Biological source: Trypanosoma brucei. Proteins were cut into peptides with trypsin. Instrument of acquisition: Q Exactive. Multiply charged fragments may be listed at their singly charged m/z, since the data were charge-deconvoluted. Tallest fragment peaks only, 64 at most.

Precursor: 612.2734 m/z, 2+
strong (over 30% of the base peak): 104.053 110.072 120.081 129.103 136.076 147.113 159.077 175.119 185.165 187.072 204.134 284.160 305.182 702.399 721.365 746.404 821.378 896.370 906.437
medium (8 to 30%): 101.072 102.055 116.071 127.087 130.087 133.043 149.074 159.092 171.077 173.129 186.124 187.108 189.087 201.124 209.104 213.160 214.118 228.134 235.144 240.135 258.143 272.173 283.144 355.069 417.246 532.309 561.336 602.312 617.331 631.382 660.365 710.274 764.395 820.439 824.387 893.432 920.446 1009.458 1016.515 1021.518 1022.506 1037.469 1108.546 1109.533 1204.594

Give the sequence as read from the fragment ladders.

From precursor m/z 612.2734 and charge 2+, the neutral mass comes to 1222.532 Da.

In the y series, reading runs from the C-terminus and begins at water plus a proton (19.018):
y1 147.113: +128.095 = K
y2 204.134: +57.021 = G
y3 305.182: +101.048 = T
y5 532.309: +227.127 = maybe A + R, or L/I + N, or Q + V; order not shown
y6 631.382: +99.073 = V
y7 746.404: +115.022 = D
y8 906.437: +160.033 = C(+57.02)
y9 1037.469: +131.032 = M
Difference between MH+ and the last y ion: 186.07 = maybe W, or A + D, or E + G; order not shown

So far the sequence reads [gap 186.07]MC(+57.02)DV[gap 227.127]TGK, with masses in place of the unread parts.

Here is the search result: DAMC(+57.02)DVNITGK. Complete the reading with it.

- DA: calculated 186.064, observed 186.07
- NI: calculated 227.127, observed 227.127
The peptide's calculated mass is 1222.532 Da.

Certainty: 99%
Fragment ions: immonium M (104.053), y1-H2O (129.103), y1-NH3 (130.087), immonium C(cam) (133.043), y1 (147.113), a2 (159.077), y2-H2O (186.124), b2 (187.072), y2-NH3 (187.108), y2 (204.134), y5-NH3²⁺ (258.143), y3 (305.182), y5 (532.309), y6 (631.382), y7 (746.404), y8 (906.437), y9 (1037.469)